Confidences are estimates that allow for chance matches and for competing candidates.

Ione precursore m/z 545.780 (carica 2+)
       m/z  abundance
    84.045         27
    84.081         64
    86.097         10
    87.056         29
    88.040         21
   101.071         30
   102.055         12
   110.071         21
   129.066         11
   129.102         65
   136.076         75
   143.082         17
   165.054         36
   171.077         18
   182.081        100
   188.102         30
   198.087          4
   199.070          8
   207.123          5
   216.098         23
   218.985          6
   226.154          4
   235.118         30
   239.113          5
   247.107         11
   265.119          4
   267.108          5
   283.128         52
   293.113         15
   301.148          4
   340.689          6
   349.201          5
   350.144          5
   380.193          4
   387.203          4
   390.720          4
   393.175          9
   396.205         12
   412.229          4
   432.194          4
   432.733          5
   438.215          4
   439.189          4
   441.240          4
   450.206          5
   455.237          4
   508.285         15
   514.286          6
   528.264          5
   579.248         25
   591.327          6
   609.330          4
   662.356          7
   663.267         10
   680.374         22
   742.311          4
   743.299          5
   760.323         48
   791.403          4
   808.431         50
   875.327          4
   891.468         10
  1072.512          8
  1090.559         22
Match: KLEHTAQTY
ID confidence: 99%
Also possible: n/a
PTMs: none
Molecular formula: C48H75N13O16
From protein: E3 ubiquitin-protein ligase UBR5 (UBR5, O95071)
Annotated peaks:
84.045  Imm-E-18
84.081  Imm-K-17
86.097  Imm-L/I
101.071  Imm-Q
102.055  Imm-E
110.071  Imm-H
136.076  Imm-Y
182.081  y1
265.119  y2-18
283.128  y2
301.148  internal-TAQ
340.689  b6(2+)
380.193  internal-LEH
393.175  y3-18
396.205  b7-17(2+)
439.189  internal-EHTA
455.237  b8(2+)
508.285  b4
591.327  b5-18
609.330  b5
662.356  b6-18
680.374  b6
791.403  b7-17
808.431  b7
891.468  b8-18

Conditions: Sample origin: Homo sapiens. Recorded for this sample: extract: MHC class I immunoprecipitated peptides. Enzyme field: none; sample not digested. Mass spectrometer: orbitrap.